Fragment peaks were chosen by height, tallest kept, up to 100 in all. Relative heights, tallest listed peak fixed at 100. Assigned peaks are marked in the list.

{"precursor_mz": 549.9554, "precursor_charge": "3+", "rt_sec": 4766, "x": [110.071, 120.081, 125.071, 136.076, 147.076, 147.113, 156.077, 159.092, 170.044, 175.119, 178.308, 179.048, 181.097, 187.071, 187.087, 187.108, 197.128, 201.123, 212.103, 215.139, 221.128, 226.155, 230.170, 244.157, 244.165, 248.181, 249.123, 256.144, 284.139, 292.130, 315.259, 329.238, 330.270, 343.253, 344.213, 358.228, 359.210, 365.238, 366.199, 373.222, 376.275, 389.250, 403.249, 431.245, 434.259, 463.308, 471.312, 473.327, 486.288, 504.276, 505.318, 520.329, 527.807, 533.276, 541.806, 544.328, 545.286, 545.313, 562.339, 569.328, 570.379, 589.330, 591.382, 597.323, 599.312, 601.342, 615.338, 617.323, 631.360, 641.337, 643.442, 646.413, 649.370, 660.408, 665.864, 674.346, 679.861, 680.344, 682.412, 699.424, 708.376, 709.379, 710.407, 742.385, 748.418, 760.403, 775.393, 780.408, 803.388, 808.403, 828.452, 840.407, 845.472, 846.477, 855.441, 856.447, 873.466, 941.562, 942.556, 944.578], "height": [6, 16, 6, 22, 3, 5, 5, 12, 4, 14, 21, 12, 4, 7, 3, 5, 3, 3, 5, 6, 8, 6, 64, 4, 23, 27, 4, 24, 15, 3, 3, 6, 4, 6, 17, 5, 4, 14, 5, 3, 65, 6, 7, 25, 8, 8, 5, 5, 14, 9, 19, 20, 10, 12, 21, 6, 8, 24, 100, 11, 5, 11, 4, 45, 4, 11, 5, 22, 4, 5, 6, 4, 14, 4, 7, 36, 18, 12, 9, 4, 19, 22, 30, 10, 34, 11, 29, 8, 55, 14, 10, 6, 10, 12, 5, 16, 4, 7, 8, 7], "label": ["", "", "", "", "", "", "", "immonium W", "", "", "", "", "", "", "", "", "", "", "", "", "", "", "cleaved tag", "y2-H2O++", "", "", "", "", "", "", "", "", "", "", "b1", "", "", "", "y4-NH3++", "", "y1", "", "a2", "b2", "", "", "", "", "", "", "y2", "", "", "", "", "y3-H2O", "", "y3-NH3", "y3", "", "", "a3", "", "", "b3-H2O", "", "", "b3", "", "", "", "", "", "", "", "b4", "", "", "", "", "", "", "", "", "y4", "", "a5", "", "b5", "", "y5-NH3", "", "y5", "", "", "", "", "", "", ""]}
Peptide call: [+229.1629]-NSWGEPWGEK[+229.1629] [almost certain]
Modified residues: a TMT 6/10/11-plex tag on the N-terminus and a TMT 6/10/11-plex tag on K10; Formula: C70[13C]8H112N16[15N]2O21; Calculated monoisotopic mass: 1646.8459 Da; Precursor mass error: -0.9 ppm; Matched intensity: 42%; Bond coverage: 9 of 9; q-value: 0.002; Organism: Mus musculus; Order not fixed by the main ion series: none

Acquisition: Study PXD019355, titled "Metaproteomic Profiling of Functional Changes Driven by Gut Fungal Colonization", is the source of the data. The origin of the sample is Mus musculus. Recorded for this sample: material: jejunal tissue. The digest was prepared with trypsin. Instrument: Orbitrap Fusion Lumos; fragmentation: HCD.